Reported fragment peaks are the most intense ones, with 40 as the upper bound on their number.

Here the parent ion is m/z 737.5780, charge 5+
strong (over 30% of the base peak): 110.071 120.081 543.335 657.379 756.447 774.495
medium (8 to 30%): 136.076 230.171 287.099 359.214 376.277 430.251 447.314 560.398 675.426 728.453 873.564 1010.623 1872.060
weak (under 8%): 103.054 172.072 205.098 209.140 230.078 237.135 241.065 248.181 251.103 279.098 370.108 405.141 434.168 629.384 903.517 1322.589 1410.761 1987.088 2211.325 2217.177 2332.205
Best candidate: (+229.16)-EALNVFGNDYDTEDGTGVRDYIHVVDLAK(+229.16)
Estimated confidence: 99%
Modified residues: a TMT 6/10/11-plex tag on the N-terminus and a TMT 6/10/11-plex tag on K29
Precursor mass error: +0.4 ppm
Backbone bonds with an ion: 17 of 28
From protein: UDP-glucose 4-epimerase (GALE, Q14376)
Position in protein: 221-249
Precursor neutral mass: 3682.854 Da
Fragment ions: 110.071 (H immonium), 120.081 (F immonium), 136.076 (Y immonium), 172.072 (int. GN), 205.098 (int. FG), 209.140 (int. HV-CO), 230.078 (int. ND), 230.171 (intact tag), 237.135 (int. HV), 251.103 (int. DY-CO), 279.098 (int. DY), 287.099 (int. GND), 359.214 (b1), 376.277 (y1), 430.251 (b2), 434.168 (int. FGND), 447.314 (y2), 543.335 (b3), 560.398 (y3), 629.384 (a4), 657.379 (b4), 675.426 (y4), 728.453 (a5), 756.447 (b5), 774.495 (y5), 873.564 (y6), 903.517 (b6), 1010.623 (y7), 1872.060 (y15), 1987.088 (y16), 2217.177 (y18), 2332.205 (y19)

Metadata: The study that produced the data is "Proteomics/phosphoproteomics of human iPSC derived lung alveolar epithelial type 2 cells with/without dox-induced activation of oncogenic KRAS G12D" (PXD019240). Source species: Homo sapiens. Proteins were proteolysed with trypsin. Data acquired on Q Exactive HF-X. Fragments with a clear isotope pattern were recalculated as singly charged ions.